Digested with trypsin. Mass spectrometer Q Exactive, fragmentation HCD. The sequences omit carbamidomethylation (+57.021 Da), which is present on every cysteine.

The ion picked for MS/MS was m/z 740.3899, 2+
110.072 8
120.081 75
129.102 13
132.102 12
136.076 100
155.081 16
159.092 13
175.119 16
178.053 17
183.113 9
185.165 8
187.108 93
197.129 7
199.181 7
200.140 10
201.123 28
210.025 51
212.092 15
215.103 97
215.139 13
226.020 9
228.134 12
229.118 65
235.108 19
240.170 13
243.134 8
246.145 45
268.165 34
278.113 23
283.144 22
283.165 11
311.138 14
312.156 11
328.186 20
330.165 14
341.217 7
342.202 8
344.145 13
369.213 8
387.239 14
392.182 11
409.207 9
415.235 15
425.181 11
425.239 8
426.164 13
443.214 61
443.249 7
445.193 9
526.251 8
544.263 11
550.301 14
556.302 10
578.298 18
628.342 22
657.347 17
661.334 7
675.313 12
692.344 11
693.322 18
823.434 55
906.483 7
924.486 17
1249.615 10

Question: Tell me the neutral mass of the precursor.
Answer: Neutral mass = 2 × (m/z − 1.00728) = 1478.765 Da.

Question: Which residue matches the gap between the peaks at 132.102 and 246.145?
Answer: The gap amounts to 114.043; the matching residue is asparagine (N) at residue mass 114.043.

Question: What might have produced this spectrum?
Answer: DVIDLTPGIFYNL
Match probability: 99%
Other candidates: none found

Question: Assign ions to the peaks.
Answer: y1 +L at 132.102, y2 +N at 246.145, y3 +Y at 409.207, y7 at 823.434, b2 +DV at 215.103, b3 +I at 328.186, b4 +D at 443.214, b5 +L at 556.302, b6 +T at 657.347, y2-H2O at 228.134, y2-NH3 at 229.118, y3-NH3 at 392.182, a2 at 187.108, int(PG) at 155.081, int(LT-H2O) at 197.129, int(LT) at 215.139, int(PGI) at 268.165, int(YN) at 278.113, int(FY-CO) at 283.144, int(FY) at 311.138, int(DLT-H2O) at 312.156, int(DLT) at 330.165, int(IDL) at 342.202, int(LTPG) at 369.213, int(PGIF) at 415.235, int(FYN) at 425.181, int(IDLT) at 443.249, int(PGIFY) at 578.298, int(PGIFYN) at 692.344, F immonium at 120.081, Y immonium at 136.076

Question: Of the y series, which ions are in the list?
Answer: y1, y2, y3 and y7.

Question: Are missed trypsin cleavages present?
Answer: Zero.

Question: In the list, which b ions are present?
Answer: b2, b3, b4, b5 and b6.

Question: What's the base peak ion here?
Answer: Assignment for m/z 136.076: Y immonium, i.e. the immonium ion of tyrosine.